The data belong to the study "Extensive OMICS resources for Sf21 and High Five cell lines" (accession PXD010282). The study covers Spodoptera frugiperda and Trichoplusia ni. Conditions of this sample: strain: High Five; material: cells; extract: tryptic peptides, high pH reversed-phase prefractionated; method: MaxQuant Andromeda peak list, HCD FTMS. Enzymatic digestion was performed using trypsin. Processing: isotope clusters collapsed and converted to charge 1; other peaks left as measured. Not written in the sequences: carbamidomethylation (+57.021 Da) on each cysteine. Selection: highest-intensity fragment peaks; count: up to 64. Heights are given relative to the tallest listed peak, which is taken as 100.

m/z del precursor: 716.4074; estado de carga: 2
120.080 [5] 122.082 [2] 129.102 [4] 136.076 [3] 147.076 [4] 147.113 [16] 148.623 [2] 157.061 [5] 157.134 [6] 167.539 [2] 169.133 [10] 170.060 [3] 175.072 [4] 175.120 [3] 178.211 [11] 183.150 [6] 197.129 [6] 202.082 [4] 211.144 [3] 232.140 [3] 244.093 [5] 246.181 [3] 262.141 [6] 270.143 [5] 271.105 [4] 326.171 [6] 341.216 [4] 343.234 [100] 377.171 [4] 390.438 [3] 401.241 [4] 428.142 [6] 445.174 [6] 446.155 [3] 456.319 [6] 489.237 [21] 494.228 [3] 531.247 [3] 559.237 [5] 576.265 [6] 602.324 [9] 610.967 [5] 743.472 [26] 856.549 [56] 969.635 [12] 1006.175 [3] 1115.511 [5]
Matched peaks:
m/z 147.113: y(1) +K
m/z 246.181: y(2) +V
m/z 343.234: y(3) +P
m/z 456.319: y(4) +I
m/z 743.472: y(7) +SSL
m/z 856.549: y(8) +L
m/z 969.635: y(9) +I
m/z 175.072: b(2) +SS
m/z 576.265: b(6)
m/z 129.102: y(1)-H2O
m/z 157.061: b(2)-H2O
m/z 244.093: b(3)-H2O
m/z 446.155: b(5)-NH3
m/z 559.237: b(6)-NH3
m/z 147.076: a(2)
m/z 169.133: internal-PV-CO
m/z 183.150: internal-IP-CO
m/z 197.129: internal-PV
m/z 202.082: internal-SN
m/z 211.144: internal-IP
m/z 341.216: internal-NIL
m/z 401.241: internal-ILSS
Ranking:
  SSSSNILSSLIPVK (prob. 0.50)
  SSSSNILSSILPVK (prob. 0.50)
Neutral mass: 1430.800 Da